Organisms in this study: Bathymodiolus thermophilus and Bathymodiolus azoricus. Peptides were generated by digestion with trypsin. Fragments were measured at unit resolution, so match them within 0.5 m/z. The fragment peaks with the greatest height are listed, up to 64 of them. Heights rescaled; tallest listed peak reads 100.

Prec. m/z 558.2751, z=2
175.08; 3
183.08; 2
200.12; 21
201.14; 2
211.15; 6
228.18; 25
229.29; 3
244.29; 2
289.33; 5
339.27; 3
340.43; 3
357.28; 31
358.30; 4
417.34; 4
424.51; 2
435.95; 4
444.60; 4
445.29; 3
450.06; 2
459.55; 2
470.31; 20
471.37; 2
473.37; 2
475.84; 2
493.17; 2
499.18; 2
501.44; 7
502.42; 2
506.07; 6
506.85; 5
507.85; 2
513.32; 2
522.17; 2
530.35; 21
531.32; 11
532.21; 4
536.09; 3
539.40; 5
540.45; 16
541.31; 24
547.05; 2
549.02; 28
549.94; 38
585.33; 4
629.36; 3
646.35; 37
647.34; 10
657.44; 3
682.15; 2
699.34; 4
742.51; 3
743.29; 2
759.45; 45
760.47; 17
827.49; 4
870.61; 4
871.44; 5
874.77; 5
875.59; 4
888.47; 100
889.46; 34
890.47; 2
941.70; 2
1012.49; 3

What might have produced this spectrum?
{"NIEIDNQNR": 0.99}

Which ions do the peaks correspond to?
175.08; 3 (y1)
183.08; 2 (?)
200.12; 21 (a2)
201.14; 2 (?)
211.15; 6 (b2-NH3)
228.18; 25 (b2)
229.29; 3 (?)
244.29; 2 (?)
289.33; 5 (y2)
339.27; 3 (b3-H2O)
340.43; 3 (?)
357.28; 31 (b3)
358.30; 4 (b3 iso1)
417.34; 4 (y3)
424.51; 2 (?)
435.95; 4 (?)
444.60; 4 (?)
445.29; 3 (?)
450.06; 2 (?)
459.55; 2 (?)
470.31; 20 (b4)
471.37; 2 (b4 iso1)
473.37; 2 (?)
475.84; 2 (?)
493.17; 2 (?)
499.18; 2 (?)
501.44; 7 (y8 2+)
502.42; 2 (?)
506.07; 6 (?)
506.85; 5 (?)
507.85; 2 (?)
513.32; 2 (y4-H2O)
522.17; 2 (?)
530.35; 21 (?)
531.32; 11 (y4)
532.21; 4 (y4 iso1)
536.09; 3 (?)
539.40; 5 (?)
540.45; 16 (?)
541.31; 24 (?)
547.05; 2 (?)
549.02; 28 (?)
549.94; 38 (?)
585.33; 4 (b5)
629.36; 3 (y5-NH3)
646.35; 37 (y5)
647.34; 10 (y5 iso1)
657.44; 3 (?)
682.15; 2 (?)
699.34; 4 (b6)
742.51; 3 (?)
743.29; 2 (?)
759.45; 45 (y6)
760.47; 17 (y6 iso1)
827.49; 4 (b7)
870.61; 4 (?)
871.44; 5 (y7-NH3)
874.77; 5 (?)
875.59; 4 (?)
888.47; 100 (y7)
889.46; 34 (y7 iso1)
890.47; 2 (?)
941.70; 2 (?)
1012.49; 3 (?)

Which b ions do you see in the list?
b2, b3, b4, b5, b6 and b7.

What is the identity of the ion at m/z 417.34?
The peak at m/z 417.34 belongs to y3, i.e. the last 3 residues (QNR), charge 1+.

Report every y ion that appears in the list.
y1, y2, y3, y4, y5, y6, y7 and y8.